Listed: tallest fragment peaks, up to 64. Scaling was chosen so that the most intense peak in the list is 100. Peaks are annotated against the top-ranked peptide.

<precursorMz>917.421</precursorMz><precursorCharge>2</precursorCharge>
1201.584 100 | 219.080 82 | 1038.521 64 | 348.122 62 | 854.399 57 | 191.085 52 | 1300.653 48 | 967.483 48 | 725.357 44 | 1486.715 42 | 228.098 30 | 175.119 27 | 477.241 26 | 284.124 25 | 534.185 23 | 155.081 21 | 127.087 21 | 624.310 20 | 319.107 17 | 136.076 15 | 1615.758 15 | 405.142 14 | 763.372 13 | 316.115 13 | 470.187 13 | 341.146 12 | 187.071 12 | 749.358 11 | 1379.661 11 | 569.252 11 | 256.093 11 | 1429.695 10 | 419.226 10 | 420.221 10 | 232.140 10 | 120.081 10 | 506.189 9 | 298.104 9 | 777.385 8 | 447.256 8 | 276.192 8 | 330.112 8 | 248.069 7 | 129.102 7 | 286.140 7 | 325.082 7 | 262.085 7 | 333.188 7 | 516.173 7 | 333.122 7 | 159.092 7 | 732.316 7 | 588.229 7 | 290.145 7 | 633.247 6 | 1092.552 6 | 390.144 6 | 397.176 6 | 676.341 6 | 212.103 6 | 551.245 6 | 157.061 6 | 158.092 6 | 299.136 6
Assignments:
1201.584 y11
219.080 b2
1038.521 y10
348.122 b3
854.399 y8
191.085 a2
1300.653 y12
967.483 y9
725.357 y7
1486.715 y14
175.119 y1
477.241 y5
284.124 b3-CH4SO
534.185 b5
155.081 b2-CH4SO
624.310 y6
136.076 Y immonium
1615.758 y15
405.142 b4
316.115 int EGE
470.187 b5-CH4SO
341.146 b4-CH4SO
187.071 int EG
569.252 b6-CH4SO
1429.695 y13
420.221 y4
232.140 y2
120.081 F immonium
506.189 a5
298.104 int EGE-H2O
447.256 int VYAI
330.112 b3-H2O
286.140 int GEV
333.188 y3
516.173 b5-H2O
732.316 b7-CH4SO
158.092 y1-NH3
Match: M[+15.9949]AEGEVYAIETFGSTGR [very strong, 99%]
Modified residues: oxidation on M1 | Theoretical neutral mass: 1832.8251 Da | Explained intensity: 79% | Organism: Salpingoeca rosetta | Observed mass: 1832.827 Da

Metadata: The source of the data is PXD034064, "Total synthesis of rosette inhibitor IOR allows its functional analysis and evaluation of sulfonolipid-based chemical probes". The digesting enzyme was trypsin.